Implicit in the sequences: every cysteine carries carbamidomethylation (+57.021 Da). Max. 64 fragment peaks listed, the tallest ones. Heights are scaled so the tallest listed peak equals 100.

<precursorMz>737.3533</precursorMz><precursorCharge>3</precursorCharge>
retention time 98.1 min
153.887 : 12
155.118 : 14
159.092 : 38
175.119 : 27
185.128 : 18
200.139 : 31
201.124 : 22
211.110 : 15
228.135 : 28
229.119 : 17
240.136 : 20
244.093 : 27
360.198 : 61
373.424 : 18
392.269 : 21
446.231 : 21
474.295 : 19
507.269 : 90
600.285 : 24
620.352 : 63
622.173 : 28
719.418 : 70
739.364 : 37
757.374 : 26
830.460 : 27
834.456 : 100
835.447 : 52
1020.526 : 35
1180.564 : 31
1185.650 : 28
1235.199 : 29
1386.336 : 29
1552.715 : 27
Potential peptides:
1. NLDLETAICCWDVLFGQR, probability 99%
Molecular formula: C96H148N26O30S2; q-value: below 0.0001; Stretches of unproven order: N1-L2, D3-A7, I8-C9, G16-Q17
Annotated peaks:
imm(W) 159.092
y1 175.119
int(AI) 185.128
a2 200.139
int(LD-CO) 201.124
b2-NH3 211.110
b2 228.135
int(LD) 229.119
y3 360.198
y4 507.269
y5 620.352
int(CCWD) 622.173
y6 719.418
b7-H2O 739.364
b7 757.374
y7 834.456
y8 1020.526
y9 1180.564

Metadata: For digestion, trypsin was used. Peptide fragmentation: HCD.